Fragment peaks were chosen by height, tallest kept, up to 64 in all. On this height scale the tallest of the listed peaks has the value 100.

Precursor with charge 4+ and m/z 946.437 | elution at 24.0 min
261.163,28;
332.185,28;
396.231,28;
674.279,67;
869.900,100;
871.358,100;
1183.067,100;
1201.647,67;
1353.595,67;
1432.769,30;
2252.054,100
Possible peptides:
1. SQTSNHESSFQNALSQAQVASTNGDADESRFEALR [0.60]
2. something unlisted [0.40]
Peak assignments:
869.900 → y16++
871.358 → b8
1183.067 → y22++
2252.054 → y21
674.279 → b12++
396.231 → y6++

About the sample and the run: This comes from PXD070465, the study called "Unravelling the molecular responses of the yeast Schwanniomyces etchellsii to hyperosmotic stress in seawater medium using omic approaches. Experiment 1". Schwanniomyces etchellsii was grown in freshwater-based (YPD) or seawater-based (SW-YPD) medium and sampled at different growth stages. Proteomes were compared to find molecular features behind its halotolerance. Conditions of this sample: organism: Schwanniomyces etchellsii; strain: CECT 11406; material: yeast cells. The digesting enzyme was trypsin. Analysis was carried out on TripleTOF 6600+.